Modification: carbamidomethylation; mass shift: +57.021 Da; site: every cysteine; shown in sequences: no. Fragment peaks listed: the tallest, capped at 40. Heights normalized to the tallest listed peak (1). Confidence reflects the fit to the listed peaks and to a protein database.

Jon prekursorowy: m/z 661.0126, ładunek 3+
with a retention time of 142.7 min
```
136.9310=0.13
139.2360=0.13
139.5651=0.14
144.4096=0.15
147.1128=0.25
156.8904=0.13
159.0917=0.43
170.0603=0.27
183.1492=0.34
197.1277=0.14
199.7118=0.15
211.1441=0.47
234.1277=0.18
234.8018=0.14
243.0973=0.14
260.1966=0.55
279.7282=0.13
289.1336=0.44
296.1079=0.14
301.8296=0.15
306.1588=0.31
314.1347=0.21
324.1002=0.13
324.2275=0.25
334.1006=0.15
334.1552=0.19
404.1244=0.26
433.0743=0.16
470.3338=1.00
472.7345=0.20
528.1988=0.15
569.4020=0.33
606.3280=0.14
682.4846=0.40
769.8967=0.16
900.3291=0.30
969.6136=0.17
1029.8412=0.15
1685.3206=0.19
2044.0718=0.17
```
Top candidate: WFYCQDLGTQLVPIIK (confidence 90%)
Theoretical neutral mass: 1980.0179 Da; Precursor mass error: -1.0 ppm; Explained intensity: 44%; From protein: 3-hydroxyanthranilate 3,4-dioxygenase (HAAO, A0A671V7P0); Position in protein: 134-149; Organism: Sparus aurata; Neutral mass: 1980.016 Da; Residues the ladder does not order: W1-F2, Y3-D6, L7-Q10, P13-I14
Peak assignments:
- 147.1128: y1
- 159.0917: imm. W
- 260.1966: y2
- 306.1588: a2
- 324.2275: PII internal
- 334.1552: b2
- 404.1244: CQD internal
- 470.3338: y4
- 569.4020: y5
- 682.4846: y6
- 900.3291: b6

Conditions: Organism of origin: Sparus aurata. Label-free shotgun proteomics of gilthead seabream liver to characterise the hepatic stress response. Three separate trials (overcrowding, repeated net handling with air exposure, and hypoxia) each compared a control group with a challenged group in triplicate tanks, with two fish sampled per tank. Conditions of this sample: material: liver; trial: net handling; time: 45 days. Proteins were proteolysed with trypsin. Acquired on Q Exactive.